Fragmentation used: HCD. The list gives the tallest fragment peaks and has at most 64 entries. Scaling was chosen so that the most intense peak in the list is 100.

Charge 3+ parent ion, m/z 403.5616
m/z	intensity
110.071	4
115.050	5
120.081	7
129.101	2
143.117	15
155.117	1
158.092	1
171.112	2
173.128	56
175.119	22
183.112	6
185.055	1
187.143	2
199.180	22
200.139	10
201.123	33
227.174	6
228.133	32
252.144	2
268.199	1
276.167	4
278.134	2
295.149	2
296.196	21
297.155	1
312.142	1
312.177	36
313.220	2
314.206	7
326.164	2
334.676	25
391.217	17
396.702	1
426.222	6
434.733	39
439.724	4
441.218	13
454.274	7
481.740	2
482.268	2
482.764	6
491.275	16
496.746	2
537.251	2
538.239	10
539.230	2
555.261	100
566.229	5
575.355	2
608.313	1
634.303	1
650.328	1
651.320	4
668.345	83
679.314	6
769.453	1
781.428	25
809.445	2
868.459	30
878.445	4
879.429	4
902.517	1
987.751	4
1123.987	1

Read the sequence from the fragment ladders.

The 3+ precursor at m/z 403.5616 corresponds to a neutral mass of 1207.663 Da.

With water plus a proton (19.018) as the starting point, the y ladder from the C-terminus reads:
y1 175.119: +156.101 = R
y2 312.177: +137.058 = H
y3 441.218: +129.041 = E
y4 555.261: +114.043 = N
y5 668.345: +113.084 = L/I
y6 781.428: +113.083 = L/I
y7 868.459: +87.031 = S
Delta mass, final y ion to intact peptide (MH+): 340.21 = residues left unassigned

From a start of one proton (1.007), the b ions read from the N-terminal end:
b? 115.050: +114.043 = tentatively N, or G + G
b? 228.133: +113.083 = L/I

b 228.133 plus y 868.459 differs from the neutral mass plus two protons by 113.09 = L/I

These singly charged ions give only part of the sequence: <gap 114.043>LLSLLNEHR. Mass does not tell L from I, so L stands for either.

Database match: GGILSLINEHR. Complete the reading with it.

GG accounts for the 114.043 gap (calc. 114.043).
Whole peptide: calculated 1207.667 Da, measured 1207.663.

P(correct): 0.99
Fragment annotation:
175.119 → y1
312.177 → y2
441.218 → y3
555.261 → y4
278.134 → y4^2
668.345 → y5
334.676 → y5^2
781.428 → y6
391.217 → y6^2
868.459 → y7
434.733 → y7^2
491.275 → y8^2
115.050 → b2
228.133 → b3
158.092 → y1-17
295.149 → y2-17
537.251 → y4-18
538.239 → y4-17
650.328 → y5-18
651.320 → y5-17
326.164 → y5-17^2
426.222 → y7-17^2
482.268 → y8-18^2
482.764 → y8-17^2
200.139 → a3
143.117 → internal GI-28
171.112 → internal GI
173.128 → internal LS-28
183.112 → internal LS-18
199.180 → internal IL-28
201.123 → internal LS
227.174 → internal IL
296.196 → internal ILS-18
314.206 → internal ILS
110.071 → imm H